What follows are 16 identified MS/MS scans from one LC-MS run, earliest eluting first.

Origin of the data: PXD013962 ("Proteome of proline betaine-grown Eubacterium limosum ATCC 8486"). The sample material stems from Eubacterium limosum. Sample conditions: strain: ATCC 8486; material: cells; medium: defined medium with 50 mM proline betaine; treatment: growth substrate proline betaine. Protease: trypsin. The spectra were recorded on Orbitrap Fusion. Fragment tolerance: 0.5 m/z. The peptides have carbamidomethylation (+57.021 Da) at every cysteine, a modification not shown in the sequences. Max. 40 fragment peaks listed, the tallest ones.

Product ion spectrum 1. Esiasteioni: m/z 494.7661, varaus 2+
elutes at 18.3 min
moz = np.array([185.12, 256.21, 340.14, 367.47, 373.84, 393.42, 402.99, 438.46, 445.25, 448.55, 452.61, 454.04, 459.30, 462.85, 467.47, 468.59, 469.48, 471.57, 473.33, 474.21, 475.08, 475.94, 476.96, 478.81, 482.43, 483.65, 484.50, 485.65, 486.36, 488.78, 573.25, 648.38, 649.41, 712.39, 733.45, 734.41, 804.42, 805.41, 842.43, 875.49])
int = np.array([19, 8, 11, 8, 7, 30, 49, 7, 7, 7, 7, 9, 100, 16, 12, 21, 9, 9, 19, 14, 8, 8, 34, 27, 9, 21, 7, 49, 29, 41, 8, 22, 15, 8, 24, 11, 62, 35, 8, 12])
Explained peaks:
ion	m/z
y4	445.25
y5 +Q	573.25
y6 +C	733.45
y6^2	367.47
y7 +A	804.42
y7^2	402.99
y8 +A	875.49
y8^2	438.46
b2 +IA	185.12
b3 +A	256.21
b8	842.43
b7-NH3	712.39
p-H2O^2	485.65
y6 iso1	734.41
y7 iso1	805.41
Ranking:
#1 IAACQNALK 0.99
PTMs: only the fixed ones

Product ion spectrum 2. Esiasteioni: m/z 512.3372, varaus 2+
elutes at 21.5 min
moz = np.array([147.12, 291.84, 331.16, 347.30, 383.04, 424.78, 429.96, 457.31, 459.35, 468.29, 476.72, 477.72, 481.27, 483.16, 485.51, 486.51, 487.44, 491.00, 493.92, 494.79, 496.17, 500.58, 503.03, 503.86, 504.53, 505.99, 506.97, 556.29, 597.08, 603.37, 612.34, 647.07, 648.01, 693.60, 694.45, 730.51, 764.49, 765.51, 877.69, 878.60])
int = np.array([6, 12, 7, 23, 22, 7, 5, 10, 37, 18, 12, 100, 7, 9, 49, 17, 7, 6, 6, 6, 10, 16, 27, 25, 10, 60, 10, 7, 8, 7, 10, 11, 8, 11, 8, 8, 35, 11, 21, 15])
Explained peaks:
ion	m/z
y1 +K	147.12
y3 +AI	331.16
y4 +Q	459.35
y5 +P	556.29
b4	468.29
b6 +PQ	693.60
b6^2	347.30
b7 +A	764.49
b7^2	383.04
b8 +I	877.69
b7 iso1	765.51
b8 iso1	878.60
Ranking:
#1 RVVLPQAIK 0.99
PTMs: none

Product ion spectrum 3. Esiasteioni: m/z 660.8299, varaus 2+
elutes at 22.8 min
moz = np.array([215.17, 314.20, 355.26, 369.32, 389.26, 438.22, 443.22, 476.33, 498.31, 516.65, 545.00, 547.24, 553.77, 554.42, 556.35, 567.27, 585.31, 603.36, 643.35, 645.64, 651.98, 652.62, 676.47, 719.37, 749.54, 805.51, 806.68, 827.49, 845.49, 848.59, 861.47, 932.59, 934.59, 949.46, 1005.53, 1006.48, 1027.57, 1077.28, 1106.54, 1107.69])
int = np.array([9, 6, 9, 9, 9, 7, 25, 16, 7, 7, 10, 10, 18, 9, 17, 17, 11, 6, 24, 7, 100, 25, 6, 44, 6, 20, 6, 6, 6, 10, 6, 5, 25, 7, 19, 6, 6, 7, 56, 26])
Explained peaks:
ion	m/z
y3 +IEK	389.26
y4 +S	476.33
y5 +A	547.24
y6 +E	676.47
y7 +E	805.51
y8 +E	934.59
y9 +A	1005.53
y10 +T	1106.54
y10^2	553.77
b2 +TL	215.17
b8	845.49
b9 +S	932.59
y10-H2O^2	545.00
b4-H2O	369.32
b5-H2O	498.31
b8-H2O	827.49
b10-H2O	1027.57
p-H2O^2	651.98
p-NH3^2	652.62
y7 iso1	806.68
y9 iso1	1006.48
y10 iso1	1107.69
Ranking:
#1 TLTAEEEASIEK 0.99
PTMs: none

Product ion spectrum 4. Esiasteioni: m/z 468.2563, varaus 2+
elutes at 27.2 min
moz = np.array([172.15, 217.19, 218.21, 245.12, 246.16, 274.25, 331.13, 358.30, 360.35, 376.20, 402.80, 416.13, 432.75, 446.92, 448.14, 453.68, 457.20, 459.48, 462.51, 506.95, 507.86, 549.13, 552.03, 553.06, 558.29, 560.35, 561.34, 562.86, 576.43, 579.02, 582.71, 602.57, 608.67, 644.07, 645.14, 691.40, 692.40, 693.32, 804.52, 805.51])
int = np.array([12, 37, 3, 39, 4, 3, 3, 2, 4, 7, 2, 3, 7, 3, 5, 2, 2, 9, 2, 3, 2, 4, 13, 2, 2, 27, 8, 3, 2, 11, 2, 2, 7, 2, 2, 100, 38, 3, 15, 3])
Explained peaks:
ion	m/z
y2 +VK	246.16
y3 +N	360.35
y5 +SL	560.35
y6 +M	691.40
y7 +L	804.52
y7^2	402.80
b2 +ML	245.12
b3 +M	376.20
b5-H2O	558.29
a2	217.19
p-H2O^2	459.48
y5 iso1	561.34
y6 iso1	692.40
y7 iso1	805.51
Ranking:
#1 MLMSLNVK 0.99
PTMs: none

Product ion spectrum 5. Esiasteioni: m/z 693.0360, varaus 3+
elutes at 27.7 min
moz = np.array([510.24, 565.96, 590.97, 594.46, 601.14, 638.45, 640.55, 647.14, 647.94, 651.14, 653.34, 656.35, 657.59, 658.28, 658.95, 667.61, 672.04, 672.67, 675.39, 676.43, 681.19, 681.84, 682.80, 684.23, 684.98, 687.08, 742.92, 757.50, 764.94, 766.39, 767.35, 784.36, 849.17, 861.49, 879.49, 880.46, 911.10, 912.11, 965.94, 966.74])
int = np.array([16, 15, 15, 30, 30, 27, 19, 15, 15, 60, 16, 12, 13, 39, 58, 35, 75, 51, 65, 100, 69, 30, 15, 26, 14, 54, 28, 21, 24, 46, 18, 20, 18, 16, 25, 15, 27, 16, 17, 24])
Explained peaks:
ion	m/z
y4	510.24
y5 +Q	638.45
y6 +Q	766.39
y7 +L	879.49
y13^2	757.50
y16^2 +PPL	911.10
b12^2	656.35
b14^2 +QQ	784.36
b15^2 +E	849.17
y7-H2O	861.49
p-H2O^3	687.08
y6 iso1	767.35
y7 iso1	880.46
Ranking:
#1 QKPPLPFTTSTLQQEAYK 0.90
PTMs: none
Protein: DNA topoisomerase 1 (topA, A0AAC9QXI7)
Organism: Eubacterium limosum

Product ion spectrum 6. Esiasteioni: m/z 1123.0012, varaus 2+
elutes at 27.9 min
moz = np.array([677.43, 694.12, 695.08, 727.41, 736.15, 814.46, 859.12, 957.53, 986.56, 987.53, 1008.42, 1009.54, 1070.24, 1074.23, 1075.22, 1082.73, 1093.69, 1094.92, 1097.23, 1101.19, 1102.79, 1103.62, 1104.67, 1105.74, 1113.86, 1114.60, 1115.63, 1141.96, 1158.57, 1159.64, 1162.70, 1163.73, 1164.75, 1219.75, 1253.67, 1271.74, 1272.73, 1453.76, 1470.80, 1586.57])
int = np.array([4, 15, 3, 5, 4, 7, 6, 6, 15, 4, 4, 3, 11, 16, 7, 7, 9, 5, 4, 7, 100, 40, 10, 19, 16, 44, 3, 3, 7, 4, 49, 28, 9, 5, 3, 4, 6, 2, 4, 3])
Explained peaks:
ion	m/z
y6	677.43
y7 +H	814.46
y9 +GD	986.56
y11 +GD	1158.57
y12 +I	1271.74
y14 +QA	1470.80
y14^2	736.15
y16^2 +MD	859.12
y12-H2O	1253.67
y14-NH3	1453.76
b9-NH3	957.53
p-H2O^2	1113.86
y9 iso1	987.53
y11 iso1	1159.64
Ranking:
#1 QALTDMDQAIGDGDHGINMSR 0.90
PTMs: none

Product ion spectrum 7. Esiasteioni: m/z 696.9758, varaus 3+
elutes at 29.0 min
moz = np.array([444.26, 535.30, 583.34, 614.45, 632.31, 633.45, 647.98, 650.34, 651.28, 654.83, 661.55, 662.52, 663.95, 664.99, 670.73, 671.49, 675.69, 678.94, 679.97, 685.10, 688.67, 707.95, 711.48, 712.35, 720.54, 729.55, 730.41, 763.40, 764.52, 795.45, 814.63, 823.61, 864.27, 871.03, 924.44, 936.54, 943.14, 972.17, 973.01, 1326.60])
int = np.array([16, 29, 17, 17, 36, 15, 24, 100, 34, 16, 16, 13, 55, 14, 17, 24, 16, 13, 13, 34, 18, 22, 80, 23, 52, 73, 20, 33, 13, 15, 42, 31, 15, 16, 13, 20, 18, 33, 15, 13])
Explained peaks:
ion	m/z
y5	535.30
y6 +D	650.34
y7 +I	763.40
y11^2	583.34
y12^2 +E	647.98
y13^2 +Y	729.55
y15^2 +GM	823.61
b5	444.26
b7 +GM	632.31
b8 +Y	795.45
b9 +E	924.44
b13	1326.60
b13^2	663.95
b14^2 +I	720.54
b17^2 +DGE	871.03
b18^2 +M	936.54
b19^2 +A	972.17
y18-H2O^2	943.14
b7-H2O	614.45
b13-H2O^2	654.83
b14-H2O^2	711.48
b7 iso1	633.45
y6 iso1	651.28
y7 iso1	764.52
Ranking:
#1 VSASVGMYEADDTIDGEMAK 0.90
PTMs: none

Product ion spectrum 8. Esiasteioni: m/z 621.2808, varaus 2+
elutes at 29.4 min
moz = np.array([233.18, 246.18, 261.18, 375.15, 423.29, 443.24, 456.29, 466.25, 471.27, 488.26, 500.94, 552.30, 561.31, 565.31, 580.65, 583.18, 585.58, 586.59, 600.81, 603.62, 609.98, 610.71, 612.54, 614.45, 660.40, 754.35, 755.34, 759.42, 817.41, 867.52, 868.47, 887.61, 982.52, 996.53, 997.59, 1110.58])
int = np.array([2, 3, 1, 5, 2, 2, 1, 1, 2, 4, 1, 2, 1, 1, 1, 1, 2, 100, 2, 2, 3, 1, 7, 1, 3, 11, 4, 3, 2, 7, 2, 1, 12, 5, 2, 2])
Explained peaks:
ion	m/z
y3 +FEK	423.29
y4 +E	552.30
y6 +MA	754.35
y7 +I	867.52
y8 +E	996.53
b2 +MN	246.18
b3 +E	375.15
b4 +I	488.26
b4-NH3	471.27
p-H2O^2	612.54
y6 iso1	755.34
y7 iso1	868.47
y8 iso1	997.59
Ranking:
#1 MNEIMAEFEK 0.99
PTMs: none
Protein: DUF2284 domain-containing protein (B2M23_01425, A0AAC9W1V9)
Organism: Eubacterium limosum

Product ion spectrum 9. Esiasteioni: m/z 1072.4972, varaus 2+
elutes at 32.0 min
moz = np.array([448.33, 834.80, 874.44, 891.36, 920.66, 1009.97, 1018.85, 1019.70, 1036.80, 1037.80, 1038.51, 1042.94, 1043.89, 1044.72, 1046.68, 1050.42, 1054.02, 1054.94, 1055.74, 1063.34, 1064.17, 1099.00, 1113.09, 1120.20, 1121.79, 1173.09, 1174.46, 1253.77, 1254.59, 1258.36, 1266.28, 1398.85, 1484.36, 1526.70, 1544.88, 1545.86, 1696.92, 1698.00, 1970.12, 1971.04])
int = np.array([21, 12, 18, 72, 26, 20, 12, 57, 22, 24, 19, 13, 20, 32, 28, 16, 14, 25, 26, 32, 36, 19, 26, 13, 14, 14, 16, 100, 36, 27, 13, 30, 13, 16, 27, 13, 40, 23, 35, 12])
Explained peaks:
ion	m/z
y4	448.33
y8	891.36
y13	1526.70
b10	1253.77
b14	1696.92
b17 +SAD	1970.12
y8-NH3	874.44
p-H2O^2	1063.34
b10 iso1	1254.59
b14 iso1	1698.00
b17 iso1	1971.04
Ranking:
#1 NRPSYLFFIDCAPDSADR 0.90
PTMs: only the fixed ones
Protein: DUF111 family protein (B2M23_11050, A0AAC9W3G2)
Organism: Eubacterium limosum

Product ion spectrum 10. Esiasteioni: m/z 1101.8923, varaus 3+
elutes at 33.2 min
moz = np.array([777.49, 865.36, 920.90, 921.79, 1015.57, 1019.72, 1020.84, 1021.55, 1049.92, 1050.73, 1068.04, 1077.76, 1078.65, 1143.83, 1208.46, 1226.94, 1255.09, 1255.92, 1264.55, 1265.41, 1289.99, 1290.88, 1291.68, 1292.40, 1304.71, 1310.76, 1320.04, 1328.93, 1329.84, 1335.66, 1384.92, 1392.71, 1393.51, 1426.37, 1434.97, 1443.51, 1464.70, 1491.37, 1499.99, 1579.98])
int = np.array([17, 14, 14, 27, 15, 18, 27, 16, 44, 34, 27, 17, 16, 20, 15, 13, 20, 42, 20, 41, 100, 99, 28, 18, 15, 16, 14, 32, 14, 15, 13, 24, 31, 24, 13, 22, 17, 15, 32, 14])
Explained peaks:
ion	m/z
y6	777.49
y8 +EI	1019.72
y11 +ANM	1335.66
b17^2	920.90
b19^2 +QA	1020.84
b20^2 +N	1077.76
y22^2 or b23-H2O^2	1255.09
y10 or b23^2	1264.55
Ranking:
#1 NVQIIVEGPGHMPLNQIQANMEIQQTICK 0.90
PTMs: only the fixed ones

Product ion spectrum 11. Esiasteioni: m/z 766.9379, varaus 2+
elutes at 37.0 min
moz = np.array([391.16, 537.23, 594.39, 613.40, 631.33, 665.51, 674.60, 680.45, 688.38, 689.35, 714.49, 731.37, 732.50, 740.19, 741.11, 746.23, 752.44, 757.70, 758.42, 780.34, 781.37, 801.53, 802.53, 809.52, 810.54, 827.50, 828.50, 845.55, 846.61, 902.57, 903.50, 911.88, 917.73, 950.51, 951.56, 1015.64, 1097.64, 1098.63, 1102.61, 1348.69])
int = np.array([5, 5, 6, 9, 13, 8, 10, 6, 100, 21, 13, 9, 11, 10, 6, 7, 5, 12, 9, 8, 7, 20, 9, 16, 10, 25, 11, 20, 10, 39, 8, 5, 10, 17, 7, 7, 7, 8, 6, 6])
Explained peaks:
ion	m/z
y3 +SER	391.16
y6 +PSL	688.38
y7 +L	801.53
y8 +T	902.57
y9 +I	1015.64
y10 +S	1102.61
y12 +VF	1348.69
b6	631.33
b7 +T	732.50
b8 +L	845.55
b6-H2O	613.40
b7-H2O	714.49
b8-H2O	827.50
y6 iso1	689.35
y7 iso1	802.53
b8-H2O iso1	828.50
b8 iso1	846.61
y8 iso1	903.50
Ranking:
#1 LAVFSITLPSLSER 0.99
PTMs: none

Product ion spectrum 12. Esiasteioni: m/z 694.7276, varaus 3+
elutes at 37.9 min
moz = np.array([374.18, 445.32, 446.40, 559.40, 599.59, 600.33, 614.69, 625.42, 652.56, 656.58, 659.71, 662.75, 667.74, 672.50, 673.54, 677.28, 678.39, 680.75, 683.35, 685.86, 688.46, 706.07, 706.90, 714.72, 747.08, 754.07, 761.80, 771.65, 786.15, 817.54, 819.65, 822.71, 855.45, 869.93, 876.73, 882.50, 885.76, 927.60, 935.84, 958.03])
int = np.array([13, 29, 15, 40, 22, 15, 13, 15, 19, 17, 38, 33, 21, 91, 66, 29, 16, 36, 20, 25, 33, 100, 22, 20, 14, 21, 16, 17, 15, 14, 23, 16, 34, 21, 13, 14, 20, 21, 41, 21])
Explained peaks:
ion	m/z
y3 +NLK	374.18
y4 +A	445.32
y5 +N	559.40
y6 +L	672.50
y7 +V	771.65
y8 +N	885.76
y13^2	680.75
y19^2	935.84
b7	625.42
b13^2	599.59
b14^2 +N	656.58
b15^2 +V	706.07
b17^2 +LN	819.65
b18^2 +A	855.45
b9-H2O	817.54
Ranking:
#1 VLGGLNAPISGFANVLNANLK 0.90
PTMs: none
Protein: Large ribosomal subunit protein uL10 (rplJ, A0AAC9W2W3)
Organism: Eubacterium limosum

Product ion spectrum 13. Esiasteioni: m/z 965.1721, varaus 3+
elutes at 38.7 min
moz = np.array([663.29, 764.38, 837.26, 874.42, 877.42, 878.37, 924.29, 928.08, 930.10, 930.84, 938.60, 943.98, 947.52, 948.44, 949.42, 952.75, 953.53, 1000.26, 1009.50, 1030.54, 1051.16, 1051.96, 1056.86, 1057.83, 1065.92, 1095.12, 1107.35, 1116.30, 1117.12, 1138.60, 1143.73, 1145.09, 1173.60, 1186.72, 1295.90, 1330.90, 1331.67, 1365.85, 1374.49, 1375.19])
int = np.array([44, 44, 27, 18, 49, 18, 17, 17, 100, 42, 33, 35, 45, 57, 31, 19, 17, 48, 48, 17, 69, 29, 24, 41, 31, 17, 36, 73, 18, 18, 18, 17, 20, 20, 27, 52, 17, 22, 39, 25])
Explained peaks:
ion	m/z
y6	663.29
y7 +T	764.38
y8 +L	877.42
y9 +A	948.44
b20^2	1009.50
b21^2 +L	1065.92
b22^2 +T	1116.30
b23^2 +D	1173.60
b26^2 +DQA	1330.90
b27^2 +S	1374.49
b21-H2O^2	1056.86
y8 iso1	878.37
y9 iso1	949.42
Ranking:
#1 STGALSALSTFEKPLEISIALTDDQASK 0.90
PTMs: none
Protein: Uncharacterized protein (B2M23_01150, A0AAC9QRC0)
Organism: Eubacterium limosum

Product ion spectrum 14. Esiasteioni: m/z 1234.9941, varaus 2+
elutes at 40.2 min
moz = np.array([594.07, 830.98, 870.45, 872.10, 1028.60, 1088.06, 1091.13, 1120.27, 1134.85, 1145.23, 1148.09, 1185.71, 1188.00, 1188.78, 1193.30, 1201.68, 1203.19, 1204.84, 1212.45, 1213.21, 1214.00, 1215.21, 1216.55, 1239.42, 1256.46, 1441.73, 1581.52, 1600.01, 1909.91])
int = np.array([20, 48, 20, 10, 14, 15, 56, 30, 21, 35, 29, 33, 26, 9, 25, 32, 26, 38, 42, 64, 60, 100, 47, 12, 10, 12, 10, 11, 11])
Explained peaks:
ion	m/z
y5	594.07
y7 +FE	870.45
y10 +EVD	1213.21
y12 +DL	1441.73
y16	1909.91
b9	1028.60
b11 +DL	1256.46
b14 +EVD	1600.01
Ranking:
#1 AEETEPEEIDLEVDFEDDSEE 0.90
PTMs: none
Protein: Putative septation protein SpoVG (spoVG, A0AAC9QTK1)
Organism: Eubacterium limosum

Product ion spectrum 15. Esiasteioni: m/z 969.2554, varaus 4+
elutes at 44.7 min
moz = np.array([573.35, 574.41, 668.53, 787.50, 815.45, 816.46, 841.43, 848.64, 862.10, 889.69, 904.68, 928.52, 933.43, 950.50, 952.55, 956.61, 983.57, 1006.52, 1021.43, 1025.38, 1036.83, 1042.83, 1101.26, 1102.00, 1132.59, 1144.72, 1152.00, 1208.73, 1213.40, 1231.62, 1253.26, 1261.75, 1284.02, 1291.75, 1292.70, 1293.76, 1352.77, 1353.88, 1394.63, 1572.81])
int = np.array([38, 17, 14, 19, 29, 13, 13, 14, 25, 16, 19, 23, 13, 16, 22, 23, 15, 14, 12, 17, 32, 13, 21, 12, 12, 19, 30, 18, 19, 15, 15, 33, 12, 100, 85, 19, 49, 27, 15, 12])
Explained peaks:
ion	m/z
y5	573.35
y7 +NQ	815.45
y8 +L	928.52
y12	1352.77
y16^2	904.68
y18^2 +TY	1036.83
y19^2 +E	1101.26
y20^2 +T	1152.00
y25^2	1394.63
b9	841.43
b10 +D	956.61
b13 +MGF	1291.75
b16 +PAI	1572.81
b19^2 +TET	952.55
b24^2	1261.75
y5 iso1	574.41
y7 iso1	816.46
b13 iso1	1292.70
y12 iso1	1353.88
Ranking:
#1 IIAAGACAIDMGFPAITETYINEVPTLLLNQPDLTK 0.90
PTMs: only the fixed ones

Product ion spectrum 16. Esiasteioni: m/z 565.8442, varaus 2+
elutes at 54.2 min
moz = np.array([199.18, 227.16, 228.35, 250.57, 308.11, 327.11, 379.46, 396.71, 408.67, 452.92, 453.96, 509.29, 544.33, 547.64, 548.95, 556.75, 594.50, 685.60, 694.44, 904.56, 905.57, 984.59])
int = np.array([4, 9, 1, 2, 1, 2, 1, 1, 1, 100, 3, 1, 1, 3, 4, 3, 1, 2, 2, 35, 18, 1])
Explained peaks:
ion	m/z
y8	904.56
y8^2	452.92
b2 +IL	227.16
b6	685.60
b9 +EAV	984.59
a2	199.18
p-H2O^2	556.75
y8 iso1	905.57
Ranking:
#1 ILPLFTEAVK 0.99
PTMs: none
Protein: Electron transfer flavoprotein subunit alpha (B2M23_01170, A0A0U3GD27)
Organism: Eubacterium limosum